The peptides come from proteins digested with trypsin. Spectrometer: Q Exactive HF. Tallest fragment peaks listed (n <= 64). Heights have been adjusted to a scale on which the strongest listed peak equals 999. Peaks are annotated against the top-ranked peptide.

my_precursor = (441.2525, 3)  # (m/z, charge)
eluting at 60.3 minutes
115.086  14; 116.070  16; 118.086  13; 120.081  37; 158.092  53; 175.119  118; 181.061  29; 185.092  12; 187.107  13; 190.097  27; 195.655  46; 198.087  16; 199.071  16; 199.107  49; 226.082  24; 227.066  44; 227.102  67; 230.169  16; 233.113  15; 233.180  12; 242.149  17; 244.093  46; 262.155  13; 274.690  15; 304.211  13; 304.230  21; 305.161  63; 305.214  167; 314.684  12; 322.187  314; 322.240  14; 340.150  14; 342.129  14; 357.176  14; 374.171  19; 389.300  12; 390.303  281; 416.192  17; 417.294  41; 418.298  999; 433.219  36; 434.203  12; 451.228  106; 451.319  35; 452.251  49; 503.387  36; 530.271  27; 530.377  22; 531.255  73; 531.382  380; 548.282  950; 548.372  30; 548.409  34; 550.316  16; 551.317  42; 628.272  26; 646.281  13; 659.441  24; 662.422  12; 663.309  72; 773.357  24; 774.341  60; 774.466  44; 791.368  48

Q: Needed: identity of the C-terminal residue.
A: Arginine [R].

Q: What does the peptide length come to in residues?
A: A total of 8 residues.

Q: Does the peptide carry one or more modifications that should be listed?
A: Yes, a TMTpro tag on the N-terminus.

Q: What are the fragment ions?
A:
120.081 imm F
158.092 y1-NH3+
175.119 y1+
199.107 internal PE-CO
227.102 internal PE
242.149 internal IQ
244.093 internal QD
305.161 y2-NH3+
305.214 tag ion
322.187 y2+
342.129 internal DPE
357.176 internal IQD
374.171 internal PEF
390.303 a1+
418.298 b1+
433.219 y3-H2O+
434.203 y3-NH3+
451.228 y3+
503.387 a2+
530.271 y4-H2O+
531.255 y4-NH3+
531.382 b2+
548.282 y4+
646.281 y5-NH3+
659.441 b3+
663.309 y5+
773.357 y6-H2O+
774.341 y6-NH3+
774.466 b4+
791.368 y6+

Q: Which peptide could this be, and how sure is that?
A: (tmtpro)-IIQDPEFR [near certain]

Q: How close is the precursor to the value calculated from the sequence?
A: The calculated m/z equals 441.2527; accordingly, the error equals -0.4 ppm.

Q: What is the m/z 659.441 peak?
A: mz=659.441; ion=b3+; description=the first 3 residues (IIQ), charge 1+

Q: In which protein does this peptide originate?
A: Glycogen debranching enzyme (Agl, A6HVA9), residues 335 to 342.